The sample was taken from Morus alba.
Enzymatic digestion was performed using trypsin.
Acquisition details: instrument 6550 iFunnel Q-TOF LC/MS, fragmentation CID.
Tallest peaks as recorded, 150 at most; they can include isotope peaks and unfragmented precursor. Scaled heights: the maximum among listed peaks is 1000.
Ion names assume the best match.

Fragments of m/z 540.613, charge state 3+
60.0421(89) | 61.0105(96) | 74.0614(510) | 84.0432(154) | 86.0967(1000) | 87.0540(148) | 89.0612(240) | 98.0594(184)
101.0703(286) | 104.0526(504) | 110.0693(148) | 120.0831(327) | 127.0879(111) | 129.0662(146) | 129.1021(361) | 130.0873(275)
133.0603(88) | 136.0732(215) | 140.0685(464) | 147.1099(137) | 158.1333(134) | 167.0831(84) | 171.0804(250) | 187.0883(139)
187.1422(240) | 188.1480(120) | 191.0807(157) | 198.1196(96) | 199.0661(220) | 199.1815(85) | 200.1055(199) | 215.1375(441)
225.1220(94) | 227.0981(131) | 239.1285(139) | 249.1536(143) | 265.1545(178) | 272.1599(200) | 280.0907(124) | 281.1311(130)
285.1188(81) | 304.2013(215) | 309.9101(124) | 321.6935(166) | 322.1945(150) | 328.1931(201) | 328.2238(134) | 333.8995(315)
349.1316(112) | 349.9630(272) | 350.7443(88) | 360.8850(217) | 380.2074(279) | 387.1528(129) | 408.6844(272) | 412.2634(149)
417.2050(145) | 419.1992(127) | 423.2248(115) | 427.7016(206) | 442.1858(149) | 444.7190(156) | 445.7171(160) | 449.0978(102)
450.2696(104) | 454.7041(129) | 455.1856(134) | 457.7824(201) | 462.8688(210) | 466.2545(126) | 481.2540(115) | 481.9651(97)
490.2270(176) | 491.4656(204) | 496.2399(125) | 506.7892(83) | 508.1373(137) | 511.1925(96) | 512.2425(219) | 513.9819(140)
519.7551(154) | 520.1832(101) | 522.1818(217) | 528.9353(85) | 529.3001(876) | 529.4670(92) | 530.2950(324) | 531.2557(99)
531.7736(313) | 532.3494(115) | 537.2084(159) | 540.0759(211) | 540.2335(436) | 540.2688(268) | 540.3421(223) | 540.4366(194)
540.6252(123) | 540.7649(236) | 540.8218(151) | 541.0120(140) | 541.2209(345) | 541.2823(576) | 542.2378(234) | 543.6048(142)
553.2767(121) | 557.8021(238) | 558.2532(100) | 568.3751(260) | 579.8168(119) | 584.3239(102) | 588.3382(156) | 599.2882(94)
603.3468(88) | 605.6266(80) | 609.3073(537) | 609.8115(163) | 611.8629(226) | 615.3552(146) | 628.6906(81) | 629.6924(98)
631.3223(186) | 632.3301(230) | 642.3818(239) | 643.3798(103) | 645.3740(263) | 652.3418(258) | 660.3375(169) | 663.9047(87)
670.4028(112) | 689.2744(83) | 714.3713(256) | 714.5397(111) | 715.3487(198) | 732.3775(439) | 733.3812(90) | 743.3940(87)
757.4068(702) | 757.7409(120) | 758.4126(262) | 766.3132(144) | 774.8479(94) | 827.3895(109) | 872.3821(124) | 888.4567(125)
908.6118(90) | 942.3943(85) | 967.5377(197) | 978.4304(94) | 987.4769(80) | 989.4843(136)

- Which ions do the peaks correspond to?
  imm L/I: 86.0967
y5: 529.3001
y7: 757.4068
y1 2+: 74.0614
imm M: 104.0526
b2: 215.1375
b7: 732.3775
y1-H2O: 129.1021
y1-NH3: 130.0873
y7 M+1: 758.4126
b7-H2O: 714.3713
a2: 187.1422
y6: 642.3818
b6: 631.3223
y5 2+: 265.1545
y6 2+: 321.6935
imm E-H2O: 84.0432
y1: 147.1099
y9: 989.4843
b3: 328.2238
y8: 888.4567
y6 M+1: 643.3798
b9: 978.4304
b7 M+1: 733.3812

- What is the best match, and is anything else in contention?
  TILSSETMDIPEGVK
How sure: firm

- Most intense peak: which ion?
  The peak at m/z 86.0967 is imm L/I: the immonium ion of leucine or isoleucine.

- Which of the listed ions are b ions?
  b2, b3, b6, b7 and b9.

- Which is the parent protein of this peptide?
  60S ribosomal protein L9 (L484_000672, W9SMP3, Morus notabilis), residues 3 to 17.

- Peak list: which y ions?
  y1, y5, y6, y7, y8 and y9.